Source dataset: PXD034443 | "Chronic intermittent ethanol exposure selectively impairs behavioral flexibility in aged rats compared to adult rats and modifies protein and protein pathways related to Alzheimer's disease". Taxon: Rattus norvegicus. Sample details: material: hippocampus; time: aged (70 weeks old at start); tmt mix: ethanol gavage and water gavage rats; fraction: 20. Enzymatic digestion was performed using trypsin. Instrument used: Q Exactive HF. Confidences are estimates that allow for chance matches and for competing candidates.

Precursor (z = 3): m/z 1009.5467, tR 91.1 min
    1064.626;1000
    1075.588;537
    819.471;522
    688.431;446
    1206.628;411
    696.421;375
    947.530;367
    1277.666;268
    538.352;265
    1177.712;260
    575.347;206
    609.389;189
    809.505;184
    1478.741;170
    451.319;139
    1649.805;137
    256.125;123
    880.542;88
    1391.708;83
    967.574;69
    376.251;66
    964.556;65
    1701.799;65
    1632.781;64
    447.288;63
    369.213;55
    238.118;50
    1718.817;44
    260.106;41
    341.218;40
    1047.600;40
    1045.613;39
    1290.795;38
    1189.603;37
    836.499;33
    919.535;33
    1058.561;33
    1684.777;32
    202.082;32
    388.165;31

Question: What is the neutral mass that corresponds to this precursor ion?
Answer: Subtract 1.00728 from the m/z and multiply the result by 3: 3025.618 Da.

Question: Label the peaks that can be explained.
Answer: {"int(NS)": 202.082, "int(MQ)": 260.106, "int(LPSA)": 369.213, "b1": 376.251, "int(MQQ)": 388.165, "b2": 447.288, "y1": 451.319, "y2": 538.352, "b3": 575.347, "y3": 609.389, "b4": 688.431, "y4": 696.421, "y5": 809.505, "b5": 819.471, "y6": 880.542, "a6": 919.535, "b6": 947.530, "y7": 967.574, "y8-NH3": 1047.600, "b7-NH3": 1058.561, "y8": 1064.626, "b7": 1075.588, "y9": 1177.712, "b8-NH3": 1189.603, "b8": 1206.628, "b9": 1277.666, "y10": 1290.795, "b10": 1391.708, "b11": 1478.741, "b13-NH3": 1632.781, "b13": 1649.805, "b14-H2O": 1718.817}

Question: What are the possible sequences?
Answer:
1) [+304.2071]-AAQLMQQMANSNGSILPSALSASK[+304.2071] (prob. 99%)

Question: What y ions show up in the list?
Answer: y1, y2, y3, y4, y5, y6, y7, y8, y9 and y10.

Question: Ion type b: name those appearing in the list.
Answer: b1, b2, b3, b4, b5, b6, b7, b8, b9, b10, b11 and b13.

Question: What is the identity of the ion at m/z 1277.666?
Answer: Peak m/z 1277.666 -> b9: the first 9 residues (AAQLMQQMA), charge 1+.

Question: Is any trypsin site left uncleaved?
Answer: There are none.